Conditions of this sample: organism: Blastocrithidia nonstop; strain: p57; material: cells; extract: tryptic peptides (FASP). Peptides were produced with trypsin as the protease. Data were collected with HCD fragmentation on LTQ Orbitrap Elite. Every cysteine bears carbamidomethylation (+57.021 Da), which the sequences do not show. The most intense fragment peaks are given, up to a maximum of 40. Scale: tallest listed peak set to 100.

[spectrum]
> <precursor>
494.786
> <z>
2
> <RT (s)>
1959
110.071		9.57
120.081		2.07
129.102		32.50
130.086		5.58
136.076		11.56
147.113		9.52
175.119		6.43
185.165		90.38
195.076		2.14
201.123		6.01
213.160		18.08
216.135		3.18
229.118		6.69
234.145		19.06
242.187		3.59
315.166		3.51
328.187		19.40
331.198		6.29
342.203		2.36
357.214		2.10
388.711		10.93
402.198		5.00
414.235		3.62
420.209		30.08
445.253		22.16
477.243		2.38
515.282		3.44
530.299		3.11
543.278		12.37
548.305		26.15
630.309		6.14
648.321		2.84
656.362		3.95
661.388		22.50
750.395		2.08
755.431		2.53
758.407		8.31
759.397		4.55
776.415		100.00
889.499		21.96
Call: VIDLKGESK - 0.99
Mods: none
Elemental formula: C43H77N11O15
Share of listed intensity explained: 87%
Precursor neutral mass: 987.557 Da
Order taken from the database: G6-E7
Assignments: 129.10 (y(1)-H2O), 130.09 (y(1)-NH3), 147.11 (y(1)), 185.17 (a(2)), 201.12 (internal ID-CO), 213.16 (b(2)), 216.14 (y(2)-H2O), 229.12 (internal ID), 234.15 (y(2)), 242.19 (internal LK), 315.17 (internal KGE), 328.19 (b(3)), 331.20 (y(6)++), 342.20 (internal IDL), 357.21 (internal DLK), 388.71 (y(7)++), 402.20 (y(4)-H2O), 414.24 (internal DLKG), 420.21 (y(4)), 445.25 (y(8)++), 530.30 (y(5)-H2O), 548.31 (y(5)), 661.39 (y(6)), 755.43 (b(7)), 758.41 (y(7)-H2O), 776.42 (y(7)), 889.50 (y(8))